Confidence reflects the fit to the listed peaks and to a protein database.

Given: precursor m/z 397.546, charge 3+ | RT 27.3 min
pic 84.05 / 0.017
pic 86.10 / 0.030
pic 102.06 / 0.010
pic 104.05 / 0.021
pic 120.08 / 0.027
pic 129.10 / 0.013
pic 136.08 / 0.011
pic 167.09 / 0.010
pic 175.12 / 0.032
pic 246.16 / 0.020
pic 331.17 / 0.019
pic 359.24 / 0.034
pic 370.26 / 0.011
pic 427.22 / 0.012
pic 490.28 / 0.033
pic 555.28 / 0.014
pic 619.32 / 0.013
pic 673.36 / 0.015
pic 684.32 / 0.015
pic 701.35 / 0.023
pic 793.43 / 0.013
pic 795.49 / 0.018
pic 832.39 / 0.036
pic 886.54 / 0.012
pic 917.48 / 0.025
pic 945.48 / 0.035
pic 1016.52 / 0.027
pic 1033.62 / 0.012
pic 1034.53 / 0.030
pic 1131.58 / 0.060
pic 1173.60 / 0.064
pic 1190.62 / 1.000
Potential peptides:
1. RRMQEMIAR: 99%
Modifications: none
Formula: C47H87N19O13S2
Explained intensity: 84%
Bond coverage: 6 of 8
From protein: Septin-2 (SEPTIN2, Q15019)
Observed mass: 1189.616 Da
Ions assigned: imm(E-H2O) = 84.05; imm(L/I) = 86.10; imm(E) = 102.06; imm(M) = 104.05; y_1 = 175.12; y_2 = 246.16; y_3 = 359.24; b_3-NH3 = 427.22; y_4 = 490.28; b_4-NH3 = 555.28; y_5 = 619.32; a_5 = 673.36; b_5-NH3 = 684.32; b_5 = 701.35; b_6 = 832.39; a_7 = 917.48; b_7 = 945.48; b_8 = 1016.52; y_8 = 1034.53; p = 1190.62

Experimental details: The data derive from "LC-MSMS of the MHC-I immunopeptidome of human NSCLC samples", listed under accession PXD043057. Taxonomy: Homo sapiens. The sample: material: lung tumor tissue; clinical group: non-small cell lung carcinoma; extract: MHC class I immunoprecipitation (W6/32), eluted peptides. A protease was not used on the sample before the peptides were measured. Mass spectrometer used: orbitrap.